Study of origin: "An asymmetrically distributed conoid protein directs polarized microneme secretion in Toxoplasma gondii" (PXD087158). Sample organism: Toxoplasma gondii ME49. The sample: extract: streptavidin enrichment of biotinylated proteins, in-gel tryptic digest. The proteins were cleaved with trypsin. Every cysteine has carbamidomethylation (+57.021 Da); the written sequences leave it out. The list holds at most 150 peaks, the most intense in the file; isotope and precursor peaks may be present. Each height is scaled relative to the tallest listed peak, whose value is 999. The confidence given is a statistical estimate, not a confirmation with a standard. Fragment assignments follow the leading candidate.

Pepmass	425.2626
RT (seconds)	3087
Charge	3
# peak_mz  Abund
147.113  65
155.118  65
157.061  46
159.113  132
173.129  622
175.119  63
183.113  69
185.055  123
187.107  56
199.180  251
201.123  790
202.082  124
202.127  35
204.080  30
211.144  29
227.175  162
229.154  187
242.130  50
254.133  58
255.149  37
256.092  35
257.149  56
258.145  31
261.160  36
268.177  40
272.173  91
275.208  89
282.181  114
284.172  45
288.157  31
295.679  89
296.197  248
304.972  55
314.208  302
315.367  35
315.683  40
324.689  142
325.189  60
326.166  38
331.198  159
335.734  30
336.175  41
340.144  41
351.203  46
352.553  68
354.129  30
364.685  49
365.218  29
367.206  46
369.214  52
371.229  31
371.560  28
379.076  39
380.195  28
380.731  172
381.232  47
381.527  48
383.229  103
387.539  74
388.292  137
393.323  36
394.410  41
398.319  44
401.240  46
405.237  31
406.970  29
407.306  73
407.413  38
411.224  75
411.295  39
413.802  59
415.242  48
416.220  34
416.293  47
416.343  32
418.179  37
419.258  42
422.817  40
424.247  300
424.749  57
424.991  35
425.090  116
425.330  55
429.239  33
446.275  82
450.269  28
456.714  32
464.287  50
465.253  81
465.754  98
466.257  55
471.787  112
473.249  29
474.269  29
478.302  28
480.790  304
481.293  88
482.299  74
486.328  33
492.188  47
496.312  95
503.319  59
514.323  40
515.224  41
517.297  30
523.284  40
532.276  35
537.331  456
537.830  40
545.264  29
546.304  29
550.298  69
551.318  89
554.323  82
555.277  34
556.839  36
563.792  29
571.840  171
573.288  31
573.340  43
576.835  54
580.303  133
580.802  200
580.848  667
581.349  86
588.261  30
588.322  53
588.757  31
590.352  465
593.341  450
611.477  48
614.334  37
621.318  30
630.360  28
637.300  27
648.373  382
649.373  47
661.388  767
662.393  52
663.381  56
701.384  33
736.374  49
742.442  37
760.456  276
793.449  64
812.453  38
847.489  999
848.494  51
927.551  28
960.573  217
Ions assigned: 147.113 y(1)+, 159.113 int(SV-CO), 173.129 a(2)+, 183.113 b(2)-H2O+, 187.107 int(SV), 199.180 int(LL-CO), 201.123 b(2)+, 202.127 b(2)+ 13C, 227.175 int(LL), 258.145 int(SVA), 275.208 y(2)+, 295.679 y(5)++, 296.197 b(3)-H2O+, 314.208 b(3)+, 331.198 y(6)++, 371.229 int(LSVA), 380.731 y(7)++, 381.232 y(7)++ 13C, 388.292 y(3)+, 401.240 int(SLLS), 415.242 y(8)-H2O++, 419.258 parent-H2O+++, 471.787 y(9)-H2O++, 480.790 y(9)++, 481.293 y(9)++ 13C, 486.328 a(5)+, 496.312 b(5)-H2O+, 503.319 y(4)+, 514.323 b(5)+, 537.331 y(10)++, 537.830 y(10)++ 13C, 571.840 y(11)-H2O++, 580.848 y(11)++, 581.349 y(11)++ 13C, 590.352 y(5)+, 661.388 y(6)+, 662.393 y(6)+ 13C, 742.442 y(7)-H2O+, 760.456 y(7)+, 847.489 y(8)+, 848.494 y(8)+ 13C, 960.573 y(9)+
Leading candidate: LSLLSVASDIKK
Confidence in the match: 99%
Mods: none
Calculated mass: 1272.7653 Da
Error: +0.5 ppm
Cleavages seen: 11 of 11
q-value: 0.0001
Source protein: Myosin G (TGME49_314780, A0A125YV37)
Measured neutral mass: 1272.766 Da
Order taken from the database: none